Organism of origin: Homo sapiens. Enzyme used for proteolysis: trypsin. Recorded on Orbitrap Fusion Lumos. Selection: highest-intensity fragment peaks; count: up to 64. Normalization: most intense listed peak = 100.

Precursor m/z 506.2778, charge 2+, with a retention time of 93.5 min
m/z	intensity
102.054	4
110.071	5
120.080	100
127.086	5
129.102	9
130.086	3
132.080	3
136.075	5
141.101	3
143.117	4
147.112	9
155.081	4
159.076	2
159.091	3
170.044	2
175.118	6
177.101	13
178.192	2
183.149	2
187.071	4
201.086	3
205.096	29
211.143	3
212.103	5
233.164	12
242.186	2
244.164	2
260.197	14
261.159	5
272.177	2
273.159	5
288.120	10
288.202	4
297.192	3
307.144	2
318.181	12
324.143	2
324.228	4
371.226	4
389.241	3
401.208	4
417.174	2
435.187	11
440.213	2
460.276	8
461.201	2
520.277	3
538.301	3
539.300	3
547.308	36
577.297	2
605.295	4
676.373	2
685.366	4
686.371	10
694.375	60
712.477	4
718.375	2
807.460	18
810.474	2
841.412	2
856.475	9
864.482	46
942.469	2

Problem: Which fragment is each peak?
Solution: 147.112 -> y1 +K; 260.197 -> y2 +I; 389.241 -> y3 +E; 460.276 -> y4 +A; 547.308 -> y5 +S; 694.375 -> y6 +F; 807.460 -> y7 +L; 864.482 -> y8 +G; 205.096 -> b2 +FG; 318.181 -> b3 +L; 129.102 -> y1-H2O; 130.086 -> y1-NH3; 242.186 -> y2-H2O; 371.226 -> y3-H2O; 177.101 -> a2; 159.076 -> internal SA; 201.086 -> internal AE; 233.164 -> internal LF-CO; 261.159 -> internal LF; 288.120 -> internal SAE; 435.187 -> internal FSAE; 102.054 -> E immonium; 120.080 -> F immonium

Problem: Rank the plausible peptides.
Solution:
1) FGLFSAEIK: 0.99